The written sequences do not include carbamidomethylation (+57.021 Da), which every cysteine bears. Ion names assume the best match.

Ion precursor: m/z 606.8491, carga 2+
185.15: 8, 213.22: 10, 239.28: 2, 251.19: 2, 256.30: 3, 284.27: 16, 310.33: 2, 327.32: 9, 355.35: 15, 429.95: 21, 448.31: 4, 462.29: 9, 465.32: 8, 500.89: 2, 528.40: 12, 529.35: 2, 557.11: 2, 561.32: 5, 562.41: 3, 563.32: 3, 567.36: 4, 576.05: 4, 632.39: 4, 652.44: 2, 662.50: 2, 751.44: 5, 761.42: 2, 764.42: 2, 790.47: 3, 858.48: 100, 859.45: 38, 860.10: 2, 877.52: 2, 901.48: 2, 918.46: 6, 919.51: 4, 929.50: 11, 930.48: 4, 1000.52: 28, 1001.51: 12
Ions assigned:
| m/z | ion |
|---|---|
| 858.48 | y8 |
| 859.45 | y8 isotope |
| 1000.52 | y10 |
| 429.95 | y8++ |
| 284.27 | b3 |
| 355.35 | b4 |
| 1001.51 | y10 isotope |
| 929.50 | y9 |
| 213.22 | b2 |
| 462.29 | y4 |
| 327.32 | a4 |
| 465.32 | y9++ |
| 185.15 | a2 |
| 751.44 | b8 |
| 561.32 | y5 |
| 632.39 | y6 |
| 930.48 | y9 isotope |
| 761.42 | y7 |
| 652.44 | b7 |
Candidate sequences:
1) VLAAPEAVSTVR | firm, 99%
Modifications: none; Elemental formula: C53H93N15O17; Matched intensity: 82%; From protein: Urease accessory protein UreE (ureE, Q88J03); Residues: 69-80; Organism: Pseudomonas putida; Observed mass: 1211.684 Da

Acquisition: Sample from Pseudomonas putida KT2440. The peptides come from proteins digested with trypsin. The instrument was LTQ Orbitrap Velos, and the fragmentation method was CID. Low-resolution MS/MS; allow 0.5 m/z on fragment masses.